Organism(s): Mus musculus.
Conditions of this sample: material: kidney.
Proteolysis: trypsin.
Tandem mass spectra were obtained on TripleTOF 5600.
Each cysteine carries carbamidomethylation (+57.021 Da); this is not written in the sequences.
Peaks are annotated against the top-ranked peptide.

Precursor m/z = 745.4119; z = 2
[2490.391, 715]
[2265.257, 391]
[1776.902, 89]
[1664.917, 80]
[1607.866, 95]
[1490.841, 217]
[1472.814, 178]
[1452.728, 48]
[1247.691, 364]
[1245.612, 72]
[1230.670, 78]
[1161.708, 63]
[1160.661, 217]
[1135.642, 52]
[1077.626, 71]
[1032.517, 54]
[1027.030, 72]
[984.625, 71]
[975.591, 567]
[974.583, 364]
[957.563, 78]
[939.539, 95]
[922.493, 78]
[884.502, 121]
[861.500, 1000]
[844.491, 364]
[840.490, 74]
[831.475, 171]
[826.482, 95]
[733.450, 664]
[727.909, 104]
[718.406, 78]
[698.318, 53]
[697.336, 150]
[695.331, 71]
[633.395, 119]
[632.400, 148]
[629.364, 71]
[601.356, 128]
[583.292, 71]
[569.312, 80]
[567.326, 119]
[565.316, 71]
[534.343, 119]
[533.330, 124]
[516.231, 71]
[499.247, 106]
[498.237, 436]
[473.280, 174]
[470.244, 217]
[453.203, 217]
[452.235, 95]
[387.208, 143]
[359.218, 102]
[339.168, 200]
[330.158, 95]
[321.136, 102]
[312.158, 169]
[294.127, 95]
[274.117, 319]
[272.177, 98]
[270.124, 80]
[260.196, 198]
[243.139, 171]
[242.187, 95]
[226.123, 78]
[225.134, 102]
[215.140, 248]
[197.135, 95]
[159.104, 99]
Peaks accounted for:
a2	215.140
y2-H2O	242.187
y2	260.196
b3-H2O	312.158
b4-H2O	498.237
y5	533.330
y6	632.400
y7	733.450
y8	861.500
y9-NH3	957.563
y9	974.583
y10	1160.661
y11-NH3	1230.670
y11	1247.691
Peptide call: ELSWLQTVSSVLK
ID confidence: 99%
PTMs: none
Calculated mass: 1488.8188 Da
Precursor error: -6.4 ppm
Matched intensity: 35%
Cleavages seen: 8 of 12
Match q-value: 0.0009
From protein: Solute carrier family 7 member 13 (Slc7a13, Q91WN3)
Residues whose order the peaks leave open: E1-L2, S9-V11, L12-K13